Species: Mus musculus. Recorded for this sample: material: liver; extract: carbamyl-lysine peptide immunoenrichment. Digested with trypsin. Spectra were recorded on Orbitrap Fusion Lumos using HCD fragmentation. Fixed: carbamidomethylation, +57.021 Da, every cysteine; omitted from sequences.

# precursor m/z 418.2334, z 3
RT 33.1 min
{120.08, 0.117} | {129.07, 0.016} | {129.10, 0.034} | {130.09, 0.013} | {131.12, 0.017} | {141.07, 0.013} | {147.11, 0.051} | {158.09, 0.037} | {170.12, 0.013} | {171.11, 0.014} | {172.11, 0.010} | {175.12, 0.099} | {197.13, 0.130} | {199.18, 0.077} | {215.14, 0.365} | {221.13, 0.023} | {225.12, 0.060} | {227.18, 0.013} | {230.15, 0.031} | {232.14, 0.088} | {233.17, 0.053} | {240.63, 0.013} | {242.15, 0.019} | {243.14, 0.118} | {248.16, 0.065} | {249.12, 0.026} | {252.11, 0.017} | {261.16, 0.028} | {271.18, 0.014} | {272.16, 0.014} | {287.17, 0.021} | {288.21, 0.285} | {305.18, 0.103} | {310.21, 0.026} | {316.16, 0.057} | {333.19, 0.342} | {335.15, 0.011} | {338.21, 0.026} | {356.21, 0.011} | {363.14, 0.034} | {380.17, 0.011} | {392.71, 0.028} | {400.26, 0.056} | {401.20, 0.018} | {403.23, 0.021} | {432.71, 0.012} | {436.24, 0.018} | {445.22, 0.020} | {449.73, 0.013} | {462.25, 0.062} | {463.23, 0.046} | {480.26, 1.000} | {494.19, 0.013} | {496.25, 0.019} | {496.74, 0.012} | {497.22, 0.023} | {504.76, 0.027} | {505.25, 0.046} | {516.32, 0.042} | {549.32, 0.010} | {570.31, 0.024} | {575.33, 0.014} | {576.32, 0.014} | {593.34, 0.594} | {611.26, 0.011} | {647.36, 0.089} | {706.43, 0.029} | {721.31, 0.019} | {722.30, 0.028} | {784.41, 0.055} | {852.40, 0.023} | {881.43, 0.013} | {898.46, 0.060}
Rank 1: ILQNHMLDLR (0.99)
PTMs: none; Molecular formula: C54H93N17O15S; Bonds covered: 9 of 9; Protein match: Glucokinase regulatory protein (Gckr, Q91X44); Taxon: Mus musculus
Assigned peaks: 158.09 is y1-NH3 | 175.12 is y1 | 199.18 is a2 | 227.18 is b2 | 271.18 is y2-NH3 | 288.21 is y2 | 338.21 is b3-NH3 | 392.71 is y6++ | 403.23 is y3 | 449.73 is y7++ | 504.76 is y8-H2O++ | 505.25 is y8-NH3++ | 516.32 is y4 | 570.31 is y9++ | 647.36 is y5 | 784.41 is y6 | 881.43 is y7-NH3 | 898.46 is y7